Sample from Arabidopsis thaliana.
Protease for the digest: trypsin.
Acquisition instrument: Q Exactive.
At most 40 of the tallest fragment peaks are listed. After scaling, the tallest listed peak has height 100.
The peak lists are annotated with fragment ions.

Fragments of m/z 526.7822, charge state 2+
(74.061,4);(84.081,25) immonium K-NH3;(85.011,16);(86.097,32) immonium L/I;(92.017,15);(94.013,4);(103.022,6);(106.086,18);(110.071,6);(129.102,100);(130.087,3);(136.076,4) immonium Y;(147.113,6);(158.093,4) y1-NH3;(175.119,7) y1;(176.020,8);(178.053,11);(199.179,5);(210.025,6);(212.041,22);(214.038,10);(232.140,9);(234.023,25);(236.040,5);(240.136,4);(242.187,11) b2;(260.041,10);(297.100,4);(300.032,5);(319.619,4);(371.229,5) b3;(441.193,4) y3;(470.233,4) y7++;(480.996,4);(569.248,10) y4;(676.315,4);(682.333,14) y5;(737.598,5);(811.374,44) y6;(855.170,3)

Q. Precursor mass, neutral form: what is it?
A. That works out to 1051.550 Da: (m/z − 1.00728) × 2.

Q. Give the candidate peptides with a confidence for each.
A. LKEIQCYR
Match probability: 99%

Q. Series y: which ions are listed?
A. y1, y3, y4, y5, y6 and y7.